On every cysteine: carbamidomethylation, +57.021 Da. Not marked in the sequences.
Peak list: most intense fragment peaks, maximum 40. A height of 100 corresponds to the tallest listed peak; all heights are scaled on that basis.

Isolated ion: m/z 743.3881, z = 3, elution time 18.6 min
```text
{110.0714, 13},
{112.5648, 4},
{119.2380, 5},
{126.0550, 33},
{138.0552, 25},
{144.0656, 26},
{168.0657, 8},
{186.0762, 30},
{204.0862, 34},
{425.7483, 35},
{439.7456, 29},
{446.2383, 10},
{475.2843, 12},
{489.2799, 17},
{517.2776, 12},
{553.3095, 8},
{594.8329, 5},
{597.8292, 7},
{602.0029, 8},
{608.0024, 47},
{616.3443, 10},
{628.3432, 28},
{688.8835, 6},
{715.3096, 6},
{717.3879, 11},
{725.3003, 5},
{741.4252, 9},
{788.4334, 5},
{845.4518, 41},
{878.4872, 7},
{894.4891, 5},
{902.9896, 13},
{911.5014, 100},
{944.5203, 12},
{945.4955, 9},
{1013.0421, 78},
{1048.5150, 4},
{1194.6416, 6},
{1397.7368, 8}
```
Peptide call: KRVEDLHVGATVAPSSR, carrying O-linked sugar of composition HexNAc2 (+406.159 Da) at an undetermined site
Confidence in the match: 90%
Next best: none close
Precursor neutral mass: 2227.142 Da
Peak annotations: Imm-H = 110.0714, oxonium HexNAc fragment = 138.0552, oxonium HexNAc fragment = 144.0656, oxonium HexNAc-2H2O = 168.0657, oxonium HexNAc-H2O = 186.0762, oxonium HexNAc = 204.0862, b7²⁺ = 439.7456, y4 = 446.2383, b8²⁺ = 489.2799, y5 = 517.2776, b10²⁺ = 553.3095, b11-H2O²⁺ = 594.8329, y12²⁺ = 597.8292, Y0³⁺ = 608.0024, y6 = 616.3443, b5 = 628.3432, b13²⁺ = 688.8835, y7 = 717.3879, b6 = 741.4252, y8 = 788.4334, y9 = 845.4518, b7 = 878.4872, Y0²⁺ = 911.5014, y10 = 944.5203, Y1²⁺ = 1013.0421, y12 = 1194.6416

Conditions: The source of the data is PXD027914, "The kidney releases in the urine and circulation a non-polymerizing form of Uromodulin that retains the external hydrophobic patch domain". The origin of the sample is Homo sapiens. The sample: material: urine; method: Orbitrap Exploris 480, FAIMS 3 compensation voltages, 180 min gradient. The peptides result from digestion with trypsin. Fragmentation method: HCD.